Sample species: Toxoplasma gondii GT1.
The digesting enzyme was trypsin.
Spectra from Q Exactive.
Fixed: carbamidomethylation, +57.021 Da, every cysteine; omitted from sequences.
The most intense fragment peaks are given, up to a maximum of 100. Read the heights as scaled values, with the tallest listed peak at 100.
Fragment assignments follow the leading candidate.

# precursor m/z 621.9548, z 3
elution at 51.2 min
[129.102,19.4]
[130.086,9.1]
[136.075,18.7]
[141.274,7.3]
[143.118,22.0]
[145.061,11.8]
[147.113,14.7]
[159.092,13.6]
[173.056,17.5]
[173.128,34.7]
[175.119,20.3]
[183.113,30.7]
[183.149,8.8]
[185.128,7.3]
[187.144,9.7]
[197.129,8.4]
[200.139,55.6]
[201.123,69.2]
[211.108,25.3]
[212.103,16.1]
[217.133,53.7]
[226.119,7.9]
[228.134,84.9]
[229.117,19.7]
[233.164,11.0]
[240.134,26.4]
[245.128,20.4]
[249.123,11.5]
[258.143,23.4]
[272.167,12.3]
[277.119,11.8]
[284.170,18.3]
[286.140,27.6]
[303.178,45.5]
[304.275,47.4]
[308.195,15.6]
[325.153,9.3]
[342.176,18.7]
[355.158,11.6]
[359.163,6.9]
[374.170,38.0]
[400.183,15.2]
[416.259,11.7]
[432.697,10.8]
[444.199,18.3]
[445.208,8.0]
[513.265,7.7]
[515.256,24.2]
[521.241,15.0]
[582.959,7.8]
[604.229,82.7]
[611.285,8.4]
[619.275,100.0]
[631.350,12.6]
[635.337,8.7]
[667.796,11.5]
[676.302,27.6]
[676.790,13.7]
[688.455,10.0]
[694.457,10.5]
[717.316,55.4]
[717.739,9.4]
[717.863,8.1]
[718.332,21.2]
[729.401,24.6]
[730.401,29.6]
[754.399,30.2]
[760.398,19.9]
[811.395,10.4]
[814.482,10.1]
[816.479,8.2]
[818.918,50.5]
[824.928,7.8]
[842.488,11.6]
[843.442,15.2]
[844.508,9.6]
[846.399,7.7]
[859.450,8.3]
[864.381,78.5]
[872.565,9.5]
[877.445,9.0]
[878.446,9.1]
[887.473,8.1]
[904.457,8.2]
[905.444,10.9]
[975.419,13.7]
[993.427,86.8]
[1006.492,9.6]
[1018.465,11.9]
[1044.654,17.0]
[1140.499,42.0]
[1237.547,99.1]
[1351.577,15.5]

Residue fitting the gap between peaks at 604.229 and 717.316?
Between the peaks lies a gap of 113.087, matching leucine or isoleucine (L/I), for which the residue mass is 113.084.

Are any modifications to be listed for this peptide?
The answer is no.

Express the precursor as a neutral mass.
Take the m/z, subtract 1.00728, multiply what remains by 3, and you get 1862.843 Da.

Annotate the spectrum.
147.113,y(1) +K
284.170,y(2) +H
444.199,y(3) +C
604.229,y(4) +C
717.316,y(5) +I
359.163,y(5)²⁺
864.381,y(6) +F
432.697,y(6)²⁺
993.427,y(7) +E
1140.499,y(8) +F
1237.547,y(9) +P
619.275,y(9)²⁺
1351.577,y(10) +N
676.302,y(10)²⁺
846.399,y(13)²⁺ +LNL
173.056,b(2) +DG
286.140,b(3) +L
400.183,b(4) +N
513.265,b(5) +L
129.102,y(1)-H2O
130.086,y(1)-NH3
975.419,y(7)-H2O
667.796,y(10)-NH3²⁺
145.061,a(2)
258.143,a(3)
342.176,int NLN
374.170,int PFE
521.241,int PFEF

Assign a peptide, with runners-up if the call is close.
- DGLNLNPFEFICCHK | confident

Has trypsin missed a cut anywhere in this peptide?
Count: 0.

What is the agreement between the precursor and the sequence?
From the calculated m/z, 621.9554, an error of -1.0 ppm follows.

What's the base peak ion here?
What appears at m/z 619.275 is y(9)²⁺, namely the last 9 residues (PFEFICCHK), charge 2+.

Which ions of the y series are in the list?
y1, y2, y3, y4, y5, y6, y7, y8, y9, y10 and y13.